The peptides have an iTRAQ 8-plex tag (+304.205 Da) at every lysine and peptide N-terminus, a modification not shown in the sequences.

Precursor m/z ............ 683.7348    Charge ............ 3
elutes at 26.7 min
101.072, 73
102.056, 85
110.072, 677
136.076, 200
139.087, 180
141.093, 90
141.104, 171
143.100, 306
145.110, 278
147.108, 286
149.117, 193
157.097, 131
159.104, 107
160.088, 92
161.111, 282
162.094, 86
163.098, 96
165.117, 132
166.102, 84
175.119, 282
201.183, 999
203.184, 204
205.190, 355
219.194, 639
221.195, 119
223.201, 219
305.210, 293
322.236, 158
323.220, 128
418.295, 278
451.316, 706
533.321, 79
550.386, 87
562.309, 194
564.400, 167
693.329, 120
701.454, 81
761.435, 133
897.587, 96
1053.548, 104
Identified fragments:
m/z 451.316: y1
m/z 564.400: y2
m/z 701.454: y3
m/z 897.587: y5
m/z 418.295: b1
m/z 1053.548: b7
m/z 101.072: imm Q
m/z 110.072: imm H
m/z 305.210: intact tag
First choice: IFQTSDGVPVHLK (confidence 99%)
Mods: only the fixed ones | Calculated monoisotopic mass: 2048.1880 Da | Error: -2.6 ppm | Protein: Cytochrome c oxidase subunit 7A2-like, mitochondrial (A0A3Q1EZU5) | Protein positions: 67-79 | Order taken from the database: F2-G7, P9-V10

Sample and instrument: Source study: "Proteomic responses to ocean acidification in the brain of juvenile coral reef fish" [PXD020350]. The sample originates from Acanthochromis polyacanthus. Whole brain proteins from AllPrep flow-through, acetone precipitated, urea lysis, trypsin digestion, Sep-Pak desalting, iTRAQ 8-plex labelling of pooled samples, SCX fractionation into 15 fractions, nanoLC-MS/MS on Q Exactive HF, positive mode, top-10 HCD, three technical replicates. Experimental condition: material: whole brain; time: juvenile, 5 weeks old; extract: protein, tryptic peptides, SCX fractionated; mixed channels: control and elevated CO2 (short-term, long-term, inter-generational) for sensitive and tolerant parental phenotypes. The enzyme used for digestion was trypsin. MS/MS acquired on Q Exactive HF.